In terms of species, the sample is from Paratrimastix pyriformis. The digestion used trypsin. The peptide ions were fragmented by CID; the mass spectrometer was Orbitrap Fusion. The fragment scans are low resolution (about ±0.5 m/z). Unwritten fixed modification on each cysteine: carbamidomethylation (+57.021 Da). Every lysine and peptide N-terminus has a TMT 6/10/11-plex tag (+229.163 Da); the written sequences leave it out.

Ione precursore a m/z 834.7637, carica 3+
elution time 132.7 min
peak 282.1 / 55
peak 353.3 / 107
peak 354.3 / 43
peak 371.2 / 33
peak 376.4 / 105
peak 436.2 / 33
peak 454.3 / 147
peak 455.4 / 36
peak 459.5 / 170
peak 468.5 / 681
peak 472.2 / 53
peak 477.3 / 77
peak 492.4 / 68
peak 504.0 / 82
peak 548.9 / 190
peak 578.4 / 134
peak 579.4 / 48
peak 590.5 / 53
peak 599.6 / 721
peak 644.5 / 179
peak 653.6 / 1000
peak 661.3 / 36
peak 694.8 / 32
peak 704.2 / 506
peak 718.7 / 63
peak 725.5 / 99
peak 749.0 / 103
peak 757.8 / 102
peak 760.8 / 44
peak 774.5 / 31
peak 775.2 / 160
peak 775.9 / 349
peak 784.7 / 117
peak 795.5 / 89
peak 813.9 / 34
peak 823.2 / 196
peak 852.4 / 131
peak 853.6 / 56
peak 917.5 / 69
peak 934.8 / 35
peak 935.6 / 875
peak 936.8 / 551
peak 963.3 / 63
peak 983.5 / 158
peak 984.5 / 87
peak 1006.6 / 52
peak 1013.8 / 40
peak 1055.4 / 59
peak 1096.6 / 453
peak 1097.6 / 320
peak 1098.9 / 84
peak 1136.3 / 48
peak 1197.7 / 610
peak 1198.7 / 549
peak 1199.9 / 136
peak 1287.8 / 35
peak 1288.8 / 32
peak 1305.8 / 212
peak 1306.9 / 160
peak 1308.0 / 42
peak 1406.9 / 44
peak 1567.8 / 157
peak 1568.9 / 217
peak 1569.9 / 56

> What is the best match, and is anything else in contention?
MTFQDMITPDSAPLM(+15.99)TTK
How sure: 0.99
Other possibilities: -

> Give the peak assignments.
y(10)++ (653.6) | y(6) (935.6) | b(8)++ (599.6) | y(6)++ (468.5) | b(8) (1197.7) | b(8) 13C (1198.7) | y(11)++ (704.2) | b(7) (1096.6) | b(7) 13C (1097.6) | y(10) (1305.8) | b(7)++ (548.9) | y(10)-H2O++ (644.5) | y(2)-H2O or y(6)-H2O++ (459.5) | y(10) 13C (1306.9) | b(6) (983.5) | b(12) (1567.8) | y(3) (578.4) | b(5) (852.4) | b(12)++ (784.7) | y(1) (376.4) | b(11)++ (749.0) | y(4) (725.5) | b(6) 13C (984.5) | y(7)++ (504.0) | y(2) (477.3) | y(6)-H2O (917.5) | y(7) (1006.6) | y(3) 13C (579.4) | y(11) (1406.9) | b(16)++ (1013.8) | y(10)-H2O (1287.8) | y(10)-H2O 13C (1288.8)

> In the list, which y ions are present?
y1, y2, y3, y4, y6, y7, y10 and y11.

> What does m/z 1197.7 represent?
The ion b(8) accounts for m/z 1197.7: the first 8 residues (MTFQDMIT), charge 1+.

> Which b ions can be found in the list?
b5, b6, b7, b8, b11, b12 and b16.

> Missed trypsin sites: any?
None.